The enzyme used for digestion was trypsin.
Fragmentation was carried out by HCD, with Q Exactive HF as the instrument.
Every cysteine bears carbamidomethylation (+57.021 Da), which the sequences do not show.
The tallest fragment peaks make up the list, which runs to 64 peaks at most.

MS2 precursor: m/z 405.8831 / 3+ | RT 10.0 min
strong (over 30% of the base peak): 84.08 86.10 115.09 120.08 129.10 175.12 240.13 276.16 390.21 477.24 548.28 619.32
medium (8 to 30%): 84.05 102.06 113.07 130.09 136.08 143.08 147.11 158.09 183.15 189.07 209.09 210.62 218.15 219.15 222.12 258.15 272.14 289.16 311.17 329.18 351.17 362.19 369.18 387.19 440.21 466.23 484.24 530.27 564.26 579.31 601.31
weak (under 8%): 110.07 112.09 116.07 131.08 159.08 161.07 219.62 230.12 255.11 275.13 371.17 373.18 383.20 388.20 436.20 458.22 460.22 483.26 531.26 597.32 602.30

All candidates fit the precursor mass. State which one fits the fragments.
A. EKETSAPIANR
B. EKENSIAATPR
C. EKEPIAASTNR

EKEPIAASTNR, labeled C.

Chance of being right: 99%
Labelled peaks: 86.10 is immonium L/I | 477.24 is y4 | 548.28 is y5 | 175.12 is y1 | 619.32 is y6 | 240.13 is b2-H2O | 390.21 is y3 | 84.08 is immonium K-NH3 | 115.09 is int(AA-CO) | 369.18 is b3-H2O | 387.19 is b3 | 289.16 is y2 | 466.23 is b4-H2O | 272.14 is y2-NH3 | 143.08 is int(AA) | 258.15 is b2 | 579.31 is b5-H2O | 484.24 is b4 | 158.09 is y1-NH3 | 84.05 is immonium E-H2O | 102.06 is a1 | 530.27 is y5-H2O | 601.31 is y6-H2O | 112.09 is immonium R-NH3 | 131.08 is int(AS-CO) | 230.12 is y4-H2O²⁺ | 460.22 is y4-NH3 | 159.08 is int(AS) | 373.18 is y3-NH3 | 597.32 is b5